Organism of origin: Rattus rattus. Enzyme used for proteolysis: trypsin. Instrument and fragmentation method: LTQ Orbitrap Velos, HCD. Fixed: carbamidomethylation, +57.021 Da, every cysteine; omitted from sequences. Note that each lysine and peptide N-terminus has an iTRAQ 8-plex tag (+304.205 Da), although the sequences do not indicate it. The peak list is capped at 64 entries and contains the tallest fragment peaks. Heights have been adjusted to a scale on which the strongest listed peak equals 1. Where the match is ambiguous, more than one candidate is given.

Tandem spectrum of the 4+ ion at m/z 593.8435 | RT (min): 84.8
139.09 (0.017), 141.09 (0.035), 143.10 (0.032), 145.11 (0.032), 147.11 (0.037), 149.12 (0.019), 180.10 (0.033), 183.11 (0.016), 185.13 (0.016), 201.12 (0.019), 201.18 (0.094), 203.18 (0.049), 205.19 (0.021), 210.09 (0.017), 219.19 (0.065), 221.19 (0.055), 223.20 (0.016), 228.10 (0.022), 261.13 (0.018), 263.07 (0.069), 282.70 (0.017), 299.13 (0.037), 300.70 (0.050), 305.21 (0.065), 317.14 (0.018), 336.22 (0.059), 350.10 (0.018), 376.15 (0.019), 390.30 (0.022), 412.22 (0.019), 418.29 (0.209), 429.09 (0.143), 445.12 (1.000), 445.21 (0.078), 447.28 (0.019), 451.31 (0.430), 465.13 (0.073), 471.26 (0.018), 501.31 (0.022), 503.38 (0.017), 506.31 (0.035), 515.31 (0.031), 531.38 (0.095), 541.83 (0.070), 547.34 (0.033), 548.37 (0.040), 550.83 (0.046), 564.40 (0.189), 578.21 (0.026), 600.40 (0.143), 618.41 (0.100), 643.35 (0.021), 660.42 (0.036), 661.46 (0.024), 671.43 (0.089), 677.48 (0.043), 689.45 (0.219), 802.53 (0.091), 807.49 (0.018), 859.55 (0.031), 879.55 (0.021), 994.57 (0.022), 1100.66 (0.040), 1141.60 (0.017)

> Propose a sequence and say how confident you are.
LLSAIGTSAIM[+15.9949]DSDLLK
ID confidence: confident

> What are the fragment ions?
282.70  y2++
305.21  whole tag
317.14  int. GTSA
350.10  int. M[+15.9949]DS
376.15  int. IM[+15.9949]D
390.30  a1
418.29  b1
451.31  y1
465.13  int. M[+15.9949]DSD
503.38  a2
531.38  b2
564.40  y2
600.40  b3-H2O
618.41  b3
661.46  a4
671.43  b4-H2O
677.48  y3
689.45  b4
802.53  b5
859.55  b6
994.57  y6
1100.66  b9-H2O
1141.60  y7

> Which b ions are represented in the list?
b1, b2, b3, b4, b5 and b6.

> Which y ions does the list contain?
y1, y2, y3, y6 and y7.

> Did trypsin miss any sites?
Missed cleavages: none.

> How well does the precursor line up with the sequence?
Computed m/z 593.8446, giving -1.9 ppm error.